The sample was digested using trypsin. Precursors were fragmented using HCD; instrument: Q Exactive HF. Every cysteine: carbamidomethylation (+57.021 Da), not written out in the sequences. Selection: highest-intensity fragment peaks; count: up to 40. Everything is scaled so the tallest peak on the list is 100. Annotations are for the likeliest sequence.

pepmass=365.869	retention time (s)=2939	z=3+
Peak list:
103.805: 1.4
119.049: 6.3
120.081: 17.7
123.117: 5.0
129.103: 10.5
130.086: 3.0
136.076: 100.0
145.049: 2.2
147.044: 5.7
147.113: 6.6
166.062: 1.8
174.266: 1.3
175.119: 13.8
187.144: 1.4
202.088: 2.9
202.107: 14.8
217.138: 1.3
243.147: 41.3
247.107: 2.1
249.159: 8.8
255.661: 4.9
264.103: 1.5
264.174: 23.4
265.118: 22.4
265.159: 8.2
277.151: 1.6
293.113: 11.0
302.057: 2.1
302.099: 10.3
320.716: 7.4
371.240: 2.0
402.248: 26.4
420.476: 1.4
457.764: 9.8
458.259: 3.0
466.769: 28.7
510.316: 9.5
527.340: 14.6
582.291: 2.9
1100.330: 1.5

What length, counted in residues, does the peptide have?
The peptide is 8 residues long.

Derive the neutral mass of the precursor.
1094.585 Da. Working: subtract the proton mass 1.00728 from the m/z, then multiply by 3.

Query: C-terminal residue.
That is arginine (R).

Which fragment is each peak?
[(175.119, "y1"), (527.340, "y4"), (264.174, "y4++"), (320.716, "y5++"), (402.248, "y6++"), (466.769, "y7++"), (293.113, "b2"), (510.316, "y4-NH3"), (255.661, "y4-NH3++"), (457.764, "y7-H2O++"), (458.259, "y7-NH3++"), (265.118, "a2"), (136.076, "immonium Y")]

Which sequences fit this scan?
YEYLPVRR
Estimated probability: 99%

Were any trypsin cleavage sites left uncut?
1, after R7.

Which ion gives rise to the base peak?
m/z 136.076 is due to immonium Y, that is, the immonium ion of tyrosine.

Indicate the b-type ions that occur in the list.
b2.